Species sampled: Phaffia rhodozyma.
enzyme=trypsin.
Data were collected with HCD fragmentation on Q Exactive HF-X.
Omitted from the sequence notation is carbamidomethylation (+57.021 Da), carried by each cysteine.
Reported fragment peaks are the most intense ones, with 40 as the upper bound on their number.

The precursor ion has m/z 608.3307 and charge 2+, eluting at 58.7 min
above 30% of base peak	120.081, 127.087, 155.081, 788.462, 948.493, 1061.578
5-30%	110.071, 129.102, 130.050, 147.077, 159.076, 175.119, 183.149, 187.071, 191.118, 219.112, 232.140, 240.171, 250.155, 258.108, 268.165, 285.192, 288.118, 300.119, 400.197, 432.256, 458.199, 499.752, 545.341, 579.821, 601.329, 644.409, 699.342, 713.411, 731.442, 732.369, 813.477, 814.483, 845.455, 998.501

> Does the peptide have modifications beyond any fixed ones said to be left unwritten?
No modifications to list.

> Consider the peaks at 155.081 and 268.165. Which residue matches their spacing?
It works out to 113.084, which fits leucine or isoleucine (L/I) (residue mass 113.084).

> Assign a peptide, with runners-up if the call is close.
  GPLCGSVITGVR (very high)

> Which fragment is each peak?
175.12 (y1); 432.26 (y4); 545.34 (y5); 644.41 (y6); 731.44 (y7); 788.46 (y8); 948.49 (y9); 1061.58 (y10); 579.82 (y11^2); 155.08 (b2); 268.17 (b3); 250.16 (b3-18); 127.09 (a2); 240.17 (a3); 159.08 (TG internal)